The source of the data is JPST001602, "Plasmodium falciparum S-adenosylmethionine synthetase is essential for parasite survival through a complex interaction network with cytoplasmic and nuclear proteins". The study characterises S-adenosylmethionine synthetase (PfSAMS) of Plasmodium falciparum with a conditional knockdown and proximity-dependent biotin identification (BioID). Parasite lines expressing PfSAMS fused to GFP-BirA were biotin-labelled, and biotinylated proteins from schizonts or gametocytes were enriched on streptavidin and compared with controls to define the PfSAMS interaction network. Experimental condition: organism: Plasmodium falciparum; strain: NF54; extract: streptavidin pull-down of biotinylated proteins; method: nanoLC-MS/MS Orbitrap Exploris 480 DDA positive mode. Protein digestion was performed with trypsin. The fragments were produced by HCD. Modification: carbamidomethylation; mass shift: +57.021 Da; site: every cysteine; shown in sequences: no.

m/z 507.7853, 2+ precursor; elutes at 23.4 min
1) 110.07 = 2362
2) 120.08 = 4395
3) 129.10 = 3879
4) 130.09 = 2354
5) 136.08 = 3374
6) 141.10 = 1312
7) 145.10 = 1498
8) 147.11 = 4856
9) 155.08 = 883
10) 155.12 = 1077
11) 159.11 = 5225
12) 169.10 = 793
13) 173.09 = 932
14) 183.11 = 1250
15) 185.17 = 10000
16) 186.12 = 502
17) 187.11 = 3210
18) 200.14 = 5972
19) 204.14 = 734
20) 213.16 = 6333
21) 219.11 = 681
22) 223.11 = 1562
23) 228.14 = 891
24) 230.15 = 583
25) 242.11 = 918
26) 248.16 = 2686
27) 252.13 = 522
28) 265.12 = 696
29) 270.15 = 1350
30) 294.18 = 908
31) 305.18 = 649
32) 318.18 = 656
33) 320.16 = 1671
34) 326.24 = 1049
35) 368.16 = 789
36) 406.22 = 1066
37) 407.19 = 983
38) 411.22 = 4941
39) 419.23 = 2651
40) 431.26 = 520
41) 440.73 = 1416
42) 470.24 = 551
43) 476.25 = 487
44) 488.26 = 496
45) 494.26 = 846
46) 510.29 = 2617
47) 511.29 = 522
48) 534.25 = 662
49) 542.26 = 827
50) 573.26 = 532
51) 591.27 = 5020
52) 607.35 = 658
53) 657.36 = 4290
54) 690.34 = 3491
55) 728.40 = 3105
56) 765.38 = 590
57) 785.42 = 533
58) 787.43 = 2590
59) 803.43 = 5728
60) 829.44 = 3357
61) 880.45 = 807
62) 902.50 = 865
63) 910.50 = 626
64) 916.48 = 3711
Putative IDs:
* NIDLQNAVK (prob. 0.90)
Modifications: none; Calculated mass: 1013.5506 Da; Matched intensity: 16%; Bonds covered: 3 of 8; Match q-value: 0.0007; Measured neutral mass: 1013.556 Da
Annotation: 129.10 = y1-H2O+; 130.09 = y1-NH3+; 147.11 = y1+; 200.14 = a2+; 228.14 = b2+; 431.26 = y4+; 787.43 = y7+
Looks chimeric with: VSTAFVYTK/2 at m/z 508.28, with 187.11 = b2+; 248.16 = y2+; 411.22 = y3+; 510.29 = y4+; 657.36 = y5+; 728.40 = y6+; 829.44 = y7+; 916.48 = y8+